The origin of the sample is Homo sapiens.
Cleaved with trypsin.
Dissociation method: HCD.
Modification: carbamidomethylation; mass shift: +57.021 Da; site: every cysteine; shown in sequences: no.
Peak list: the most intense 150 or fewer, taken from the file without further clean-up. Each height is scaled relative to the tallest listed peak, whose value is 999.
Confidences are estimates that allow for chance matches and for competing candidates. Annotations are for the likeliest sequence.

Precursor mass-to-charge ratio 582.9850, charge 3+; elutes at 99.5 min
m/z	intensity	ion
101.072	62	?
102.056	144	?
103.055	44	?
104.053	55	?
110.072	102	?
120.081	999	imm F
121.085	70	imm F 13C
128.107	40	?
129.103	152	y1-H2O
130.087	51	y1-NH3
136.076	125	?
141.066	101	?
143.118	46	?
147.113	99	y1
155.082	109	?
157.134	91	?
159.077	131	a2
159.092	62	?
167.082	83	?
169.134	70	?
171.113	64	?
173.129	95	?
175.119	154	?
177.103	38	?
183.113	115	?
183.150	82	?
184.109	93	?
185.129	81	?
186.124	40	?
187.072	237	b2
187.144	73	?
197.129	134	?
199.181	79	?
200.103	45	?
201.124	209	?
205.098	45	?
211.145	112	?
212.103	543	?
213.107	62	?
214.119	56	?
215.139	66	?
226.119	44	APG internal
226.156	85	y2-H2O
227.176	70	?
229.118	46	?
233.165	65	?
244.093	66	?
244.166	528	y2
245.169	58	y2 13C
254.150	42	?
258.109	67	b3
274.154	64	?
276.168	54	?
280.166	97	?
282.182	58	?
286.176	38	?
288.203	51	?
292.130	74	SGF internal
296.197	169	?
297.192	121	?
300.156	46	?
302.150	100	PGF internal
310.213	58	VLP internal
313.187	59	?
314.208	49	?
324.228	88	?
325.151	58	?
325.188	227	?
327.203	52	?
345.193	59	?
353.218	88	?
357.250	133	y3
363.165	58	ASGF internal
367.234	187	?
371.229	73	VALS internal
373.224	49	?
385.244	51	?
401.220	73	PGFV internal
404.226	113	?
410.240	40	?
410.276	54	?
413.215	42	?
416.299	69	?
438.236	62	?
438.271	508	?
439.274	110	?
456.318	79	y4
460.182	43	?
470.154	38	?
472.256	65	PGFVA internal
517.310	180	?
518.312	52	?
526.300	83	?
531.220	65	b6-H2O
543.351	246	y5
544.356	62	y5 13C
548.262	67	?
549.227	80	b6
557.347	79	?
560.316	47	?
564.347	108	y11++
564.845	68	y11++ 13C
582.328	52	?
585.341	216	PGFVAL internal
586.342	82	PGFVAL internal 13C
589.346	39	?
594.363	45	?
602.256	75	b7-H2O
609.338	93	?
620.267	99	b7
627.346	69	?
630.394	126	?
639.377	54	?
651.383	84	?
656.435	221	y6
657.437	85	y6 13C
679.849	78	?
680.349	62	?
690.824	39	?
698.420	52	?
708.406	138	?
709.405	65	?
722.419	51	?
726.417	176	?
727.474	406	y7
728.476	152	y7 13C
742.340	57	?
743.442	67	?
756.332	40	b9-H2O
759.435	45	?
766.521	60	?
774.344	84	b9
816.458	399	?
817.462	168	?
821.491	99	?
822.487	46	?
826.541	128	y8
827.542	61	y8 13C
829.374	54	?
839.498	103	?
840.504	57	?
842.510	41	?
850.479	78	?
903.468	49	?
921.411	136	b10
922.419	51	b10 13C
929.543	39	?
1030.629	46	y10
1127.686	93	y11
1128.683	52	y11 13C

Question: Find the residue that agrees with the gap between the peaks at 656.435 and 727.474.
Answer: The peaks are 71.039 apart, matching alanine (A) with residue mass 71.037.

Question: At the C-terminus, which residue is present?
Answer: Lysine (K).

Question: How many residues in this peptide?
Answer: 18 residues.

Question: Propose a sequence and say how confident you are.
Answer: ADASGFAPGFVALSVLPK, 0.99

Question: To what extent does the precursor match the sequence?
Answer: The calculated value is m/z 582.9857, and the resulting error is -1.2 ppm.

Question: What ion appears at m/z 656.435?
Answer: The peak at m/z 656.435 is y6: the last 6 residues (LSVLPK), charge 1+.

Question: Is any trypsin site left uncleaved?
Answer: None were missed.

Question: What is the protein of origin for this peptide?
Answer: Macrophage-stimulating protein receptor (MST1R, Q04912), residues 223 to 240.